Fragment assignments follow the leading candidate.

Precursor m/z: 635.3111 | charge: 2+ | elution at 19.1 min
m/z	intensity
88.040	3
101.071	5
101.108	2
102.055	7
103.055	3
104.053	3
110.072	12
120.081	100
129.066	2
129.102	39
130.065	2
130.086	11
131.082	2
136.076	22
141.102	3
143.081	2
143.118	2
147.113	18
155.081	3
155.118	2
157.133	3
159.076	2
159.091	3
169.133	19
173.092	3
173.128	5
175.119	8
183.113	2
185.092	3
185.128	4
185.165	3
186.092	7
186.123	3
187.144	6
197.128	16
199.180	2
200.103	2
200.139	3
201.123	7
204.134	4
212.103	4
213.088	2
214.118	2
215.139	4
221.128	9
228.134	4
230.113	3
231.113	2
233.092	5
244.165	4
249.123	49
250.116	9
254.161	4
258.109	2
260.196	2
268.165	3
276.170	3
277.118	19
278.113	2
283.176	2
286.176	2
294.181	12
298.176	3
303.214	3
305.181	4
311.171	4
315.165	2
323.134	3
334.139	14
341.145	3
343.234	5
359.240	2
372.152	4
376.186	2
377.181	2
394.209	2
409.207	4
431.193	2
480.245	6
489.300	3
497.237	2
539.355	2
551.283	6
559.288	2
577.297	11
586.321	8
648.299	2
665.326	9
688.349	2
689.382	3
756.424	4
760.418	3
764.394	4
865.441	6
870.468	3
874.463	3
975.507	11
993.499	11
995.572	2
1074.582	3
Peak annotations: 88.040 is imm D, 101.071 is internal-GA-CO, 101.108 is imm K, 102.055 is imm E, 120.081 is imm F, 129.066 is internal-GA, 129.102 is y(1)-H2O, 130.086 is y(1)-NH3, 143.081 is internal-AA, 147.113 is y(1), 155.081 is internal-AT-H2O, 173.092 is internal-AT, 173.128 is internal-TV-CO, 183.113 is internal-TV-H2O, 186.123 is internal-VN-CO, 201.123 is internal-TV, 212.103 is internal-GAT-H2O, 214.118 is internal-VN, 230.113 is internal-GAT, 249.123 is a(2), 258.109 is internal-EGA, 276.170 is y(2)-H2O, 277.118 is b(2), 294.181 is y(2), 315.165 is internal-TVN, 334.139 is b(3), 372.152 is internal-NAAD, 409.207 is y(3), 480.245 is y(4), 551.283 is y(5), 648.299 is y(6)-NH3, 665.326 is y(6), 764.394 is y(7), 865.441 is y(8), 993.499 is y(10)
Best candidate: FEGATVNAADFK - 0.99
Modifications: none; Chemical formula: C57H84N14O19; Theoretical neutral mass: 1268.6037 Da; Measured neutral mass: 1268.608 Da; Order not fixed by the main ion series: F1-E2
Apparently also in the isolation window: VPVTNAAEALTGK (2+, m/z 635.86): 197.128 is b(2), 204.134 is y(2), 305.181 is y(3), 489.300 is y(5), 689.382 is y(7), 760.418 is y(8), 874.463 is y(9), 975.507 is y(10), 1074.582 is y(11)

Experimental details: The enzyme used for digestion was trypsin. The mass spectrometer used was Q Exactive, with HCD as the fragmentation method.